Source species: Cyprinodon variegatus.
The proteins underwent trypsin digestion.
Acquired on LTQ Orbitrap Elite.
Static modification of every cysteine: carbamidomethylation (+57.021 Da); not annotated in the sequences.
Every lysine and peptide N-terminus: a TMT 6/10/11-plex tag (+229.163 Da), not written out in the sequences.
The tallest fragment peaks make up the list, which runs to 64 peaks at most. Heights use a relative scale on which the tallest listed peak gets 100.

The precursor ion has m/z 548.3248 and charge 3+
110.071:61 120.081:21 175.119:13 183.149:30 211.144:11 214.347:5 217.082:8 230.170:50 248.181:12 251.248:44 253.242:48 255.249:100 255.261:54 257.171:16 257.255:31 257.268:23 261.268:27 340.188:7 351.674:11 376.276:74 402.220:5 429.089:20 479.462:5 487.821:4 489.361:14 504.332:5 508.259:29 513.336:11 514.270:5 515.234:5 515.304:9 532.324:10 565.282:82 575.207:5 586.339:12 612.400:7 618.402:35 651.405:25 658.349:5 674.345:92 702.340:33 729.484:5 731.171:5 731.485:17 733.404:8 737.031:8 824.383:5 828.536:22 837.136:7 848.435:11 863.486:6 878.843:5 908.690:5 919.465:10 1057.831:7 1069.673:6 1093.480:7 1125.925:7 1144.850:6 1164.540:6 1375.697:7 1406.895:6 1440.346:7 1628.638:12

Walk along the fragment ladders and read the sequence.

Taking the precursor at m/z 548.3248 with its charge of 3+, we get a neutral mass of 1641.953 Da.

y series, reading in from the C-terminus, initial value water plus a proton (19.018):
y1 376.276: +357.258 = K(+229.16)
y2 489.361: +113.085 = L/I
y3 618.402: +129.041 = E
y4 731.485: +113.083 = L/I
y5 828.536: +97.051 = P
The gap from the last y ion to the whole peptide (MH+) is 814.42, which corresponds to residues left unassigned

b fragments, read from the N-terminus, starting with one proton (1.007):
b2 508.259: +507.252 = maybe D + Y, or M + M(+15.99), after taking off the terminal +229.16; order not shown
b3 565.282: +57.023 = G
b4 702.340: +137.058 = H

From b 702.340, y 828.536 and the neutral mass: 113.09 = L/I

Partial sequence: [gap 507.252]GHLPLELK. L is written for L/I.

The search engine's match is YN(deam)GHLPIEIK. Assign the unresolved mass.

- (tmt)-YN(deam): calculated 507.253, observed 507.252
The whole peptide comes to 1641.950 Da, against 1641.953 measured.

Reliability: 0.98
Matched peaks:
mz,ion
110.07,immonium H
230.17,whole tag
340.19,internal PIE
351.67,b4(2+)
376.28,y1
489.36,y2
508.26,b2
565.28,b3
618.40,y3
674.35,a4
702.34,b4
731.49,y4
828.54,y5